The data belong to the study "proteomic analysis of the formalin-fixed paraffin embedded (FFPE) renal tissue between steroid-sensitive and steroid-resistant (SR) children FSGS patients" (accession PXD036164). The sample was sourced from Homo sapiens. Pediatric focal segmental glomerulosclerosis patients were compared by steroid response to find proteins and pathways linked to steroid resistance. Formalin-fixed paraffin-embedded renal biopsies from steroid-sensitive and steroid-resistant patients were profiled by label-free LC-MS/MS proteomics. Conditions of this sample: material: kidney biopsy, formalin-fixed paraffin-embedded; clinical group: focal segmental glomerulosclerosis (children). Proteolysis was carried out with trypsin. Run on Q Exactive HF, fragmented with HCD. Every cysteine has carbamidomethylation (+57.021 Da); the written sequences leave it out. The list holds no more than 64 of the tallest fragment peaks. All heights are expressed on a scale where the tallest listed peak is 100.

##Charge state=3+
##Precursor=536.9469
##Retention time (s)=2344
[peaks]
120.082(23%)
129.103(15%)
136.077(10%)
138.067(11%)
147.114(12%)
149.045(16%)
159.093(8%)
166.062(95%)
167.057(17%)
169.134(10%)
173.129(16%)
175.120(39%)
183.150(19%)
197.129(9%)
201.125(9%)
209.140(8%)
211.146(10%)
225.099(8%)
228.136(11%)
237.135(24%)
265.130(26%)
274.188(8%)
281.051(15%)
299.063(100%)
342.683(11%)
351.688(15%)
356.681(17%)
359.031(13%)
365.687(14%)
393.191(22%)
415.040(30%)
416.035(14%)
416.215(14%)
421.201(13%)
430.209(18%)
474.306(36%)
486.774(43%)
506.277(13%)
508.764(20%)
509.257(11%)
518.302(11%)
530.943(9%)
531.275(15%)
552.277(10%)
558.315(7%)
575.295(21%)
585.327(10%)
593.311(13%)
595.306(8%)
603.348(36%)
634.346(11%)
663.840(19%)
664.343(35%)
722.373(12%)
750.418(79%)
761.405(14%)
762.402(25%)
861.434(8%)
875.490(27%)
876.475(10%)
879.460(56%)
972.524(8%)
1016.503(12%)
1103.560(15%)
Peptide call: [Formyl]-HVQLSHEFESLVR
Match confidence: very likely
Chemical formula: C71H109N21O22
Theoretical neutral mass: 1607.8056 Da
Precursor error: +8.2 ppm
Intensity explained: 57%
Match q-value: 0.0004
Explained peaks:
m/z 175.12: y1+
m/z 274.19: y2+
m/z 474.31: y4+
m/z 603.35: y5+
m/z 750.42: y6+
m/z 879.46: y7+
m/z 508.76: y8++
m/z 1103.56: y9+
m/z 552.28: y9++
m/z 166.06: b1+
m/z 265.13: b2+
m/z 393.19: b3+
m/z 506.28: b4+
m/z 593.31: b5+
m/z 365.69: b6++
m/z 430.21: b7++
m/z 663.84: y11-H2O++
m/z 664.34: y11-NH3++
m/z 575.30: b5-H2O+
m/z 356.68: b6-H2O++
m/z 421.20: b7-H2O++
m/z 138.07: a1+
m/z 237.14: a2+
m/z 530.94: precursor-H2O+++
m/z 531.28: precursor-NH3+++
m/z 173.13: internal LS-CO
m/z 201.13: internal LS
m/z 225.10: internal SH
m/z 228.14: internal VQ
m/z 120.08: imm(F)